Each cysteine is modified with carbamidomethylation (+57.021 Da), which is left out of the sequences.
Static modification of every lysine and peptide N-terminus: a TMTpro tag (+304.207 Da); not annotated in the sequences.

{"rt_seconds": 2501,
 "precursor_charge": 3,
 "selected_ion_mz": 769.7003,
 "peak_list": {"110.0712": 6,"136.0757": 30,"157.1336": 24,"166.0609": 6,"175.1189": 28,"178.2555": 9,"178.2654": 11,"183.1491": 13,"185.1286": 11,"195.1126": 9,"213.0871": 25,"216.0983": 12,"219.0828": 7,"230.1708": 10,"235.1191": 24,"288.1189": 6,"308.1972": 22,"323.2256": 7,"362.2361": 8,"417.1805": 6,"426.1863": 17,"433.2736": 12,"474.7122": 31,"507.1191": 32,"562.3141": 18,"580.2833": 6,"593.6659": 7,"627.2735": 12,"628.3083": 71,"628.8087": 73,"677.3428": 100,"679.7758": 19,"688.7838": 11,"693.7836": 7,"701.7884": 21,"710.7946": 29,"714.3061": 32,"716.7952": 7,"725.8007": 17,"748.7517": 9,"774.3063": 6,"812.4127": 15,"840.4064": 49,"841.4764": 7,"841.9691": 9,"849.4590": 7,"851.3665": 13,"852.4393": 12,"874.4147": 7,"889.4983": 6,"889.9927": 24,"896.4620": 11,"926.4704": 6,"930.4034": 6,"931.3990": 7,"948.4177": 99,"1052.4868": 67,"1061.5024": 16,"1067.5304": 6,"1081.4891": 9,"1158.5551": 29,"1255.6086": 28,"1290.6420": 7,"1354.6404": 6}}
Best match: GAEDYPDPPLPHSYSSDR
Match confidence: firm, 99%
Modifications: only the fixed ones
Calculated monoisotopic mass: 2306.0776 Da
Mass error: +0.6 ppm
Source protein: Sorbin and SH3 domain-containing protein 2 (Sorbs2, Q3UTJ2)
Position in protein: 1083-1100
Residues whose order the peaks leave open: P6-D7, Y14-D17
Fragment matches: H immonium 110.07, Y immonium 136.08, y1+ 175.12, PP internal 195.11, PD internal 213.09, PH internal 235.12, PPL internal 308.20, b1+ 362.24, y7-H2O++ 417.18, y7++ 426.19, b2+ 433.27, y8++ 474.71, b3+ 562.31, y5+ 627.27, y11++ 628.31, y11++ isotope 628.81, b4+ 677.34, y6+ 714.31, a5+ 812.41, b5+ 840.41, y7+ 851.37, y8-H2O+ 930.40, y8-NH3+ 931.40, y8+ 948.42, b7+ 1052.49, y9+ 1061.50, y10+ 1158.56, y11+ 1255.61

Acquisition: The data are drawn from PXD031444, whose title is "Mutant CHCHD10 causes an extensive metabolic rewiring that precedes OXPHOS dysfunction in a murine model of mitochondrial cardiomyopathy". Taxon: Mus musculus. Protease used: trypsin. The fragmentation method was HCD, and the measurements were made on Orbitrap Fusion Lumos.